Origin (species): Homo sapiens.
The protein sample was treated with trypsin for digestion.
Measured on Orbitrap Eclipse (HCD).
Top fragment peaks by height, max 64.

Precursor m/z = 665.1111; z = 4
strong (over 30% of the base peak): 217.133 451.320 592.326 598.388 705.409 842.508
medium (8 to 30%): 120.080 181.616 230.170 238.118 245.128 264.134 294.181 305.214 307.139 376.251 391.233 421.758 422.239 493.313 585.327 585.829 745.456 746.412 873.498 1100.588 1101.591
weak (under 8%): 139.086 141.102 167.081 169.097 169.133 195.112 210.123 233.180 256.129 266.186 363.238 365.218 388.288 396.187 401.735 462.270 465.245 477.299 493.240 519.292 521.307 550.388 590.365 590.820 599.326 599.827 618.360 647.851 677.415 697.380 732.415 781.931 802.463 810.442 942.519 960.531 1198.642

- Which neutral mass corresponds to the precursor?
  2656.415 Da, obtained as 4 × (m/z − 1.00728).

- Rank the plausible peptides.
  (+304.21)-ATDIPASAS(+79.97)PPPVAGVPFFK(+304.21)
Certainty: 95%

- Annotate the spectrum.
  imm. F: 120.080
internal PA-CO: 141.102
internal PA: 169.097
internal PP: 195.112
internal PF-CO: 217.133
internal PAS-H2O: 238.118
internal PF: 245.128
internal PAS: 256.129
internal PPV: 294.181
intact tag: 305.214
internal PPVA: 365.218
b1: 376.251
internal PPPV: 391.233
y4++: 421.758
internal PPVAG: 422.239
y1: 451.320
internal PPPVA: 462.270
b2: 477.299
internal PPPVAG: 519.292
internal PPVAGV: 521.307
b3: 592.326
y2: 598.388
a4: 677.415
b4: 705.409
y3: 745.456
b5: 802.463
y4: 842.508
b6: 873.498
b7-H2O: 942.519
b7: 960.531
b9-H3PO4: 1100.588
b9-H3PO4 iso1: 1101.591

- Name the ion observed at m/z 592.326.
  The identity of the m/z 592.326 peak is b3: the first 3 residues (ATD), charge 1+.

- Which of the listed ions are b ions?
  b1, b2, b3, b4, b5, b6 and b7.